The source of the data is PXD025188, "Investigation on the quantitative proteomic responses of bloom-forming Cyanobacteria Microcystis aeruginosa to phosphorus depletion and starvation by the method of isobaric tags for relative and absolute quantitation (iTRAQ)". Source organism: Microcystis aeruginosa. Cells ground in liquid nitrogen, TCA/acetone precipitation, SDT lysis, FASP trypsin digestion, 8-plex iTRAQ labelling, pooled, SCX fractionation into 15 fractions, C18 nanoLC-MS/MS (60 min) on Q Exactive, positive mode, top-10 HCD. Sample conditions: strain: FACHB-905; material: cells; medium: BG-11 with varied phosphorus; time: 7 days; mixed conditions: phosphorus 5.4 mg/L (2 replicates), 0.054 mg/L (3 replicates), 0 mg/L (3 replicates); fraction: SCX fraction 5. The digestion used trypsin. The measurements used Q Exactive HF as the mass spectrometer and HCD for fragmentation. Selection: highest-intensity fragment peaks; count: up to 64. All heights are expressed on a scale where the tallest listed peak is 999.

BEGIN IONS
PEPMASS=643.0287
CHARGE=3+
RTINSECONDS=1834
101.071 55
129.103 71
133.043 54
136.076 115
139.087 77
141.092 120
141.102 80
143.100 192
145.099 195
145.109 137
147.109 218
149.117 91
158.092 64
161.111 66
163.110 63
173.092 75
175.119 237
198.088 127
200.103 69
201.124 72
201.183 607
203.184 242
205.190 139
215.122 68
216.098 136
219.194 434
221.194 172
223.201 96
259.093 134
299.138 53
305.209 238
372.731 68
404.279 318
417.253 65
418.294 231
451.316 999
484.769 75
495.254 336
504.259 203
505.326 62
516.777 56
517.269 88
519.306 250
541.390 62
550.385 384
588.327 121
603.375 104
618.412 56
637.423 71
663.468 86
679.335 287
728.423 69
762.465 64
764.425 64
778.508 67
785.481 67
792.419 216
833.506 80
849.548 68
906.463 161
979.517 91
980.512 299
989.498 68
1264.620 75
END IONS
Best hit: (+304.21)-VDC(+57.02)LNTAADLVK(+304.21) - 99%
Modifications: an iTRAQ 8-plex tag on the N-terminus, carbamidomethylation on C3 and an iTRAQ 8-plex tag on K12
Chemical formula: C69[13C]14H143N21[15N]2O26S
Precursor error: -3.3 ppm
Explained intensity: 33%
Backbone bonds with an ion: 8 of 11
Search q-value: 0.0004
From protein: Uncharacterized protein (MAE_18630, B0JWK5)
Residues: 264-275
Organism: Microcystis aeruginosa
Order not fixed by the main ion series: T6-D9
Identified fragments:
451.316,y(1)
550.385,y(2)
404.279,b(1)
679.335,b(3)
519.306,b(2)
305.209,cleaved tag
792.419,b(4)
906.463,b(5)
663.468,y(3)
1264.620,b(9)
989.498,b(6)-H2O
764.425,a(4)
133.043,immonium C(cam)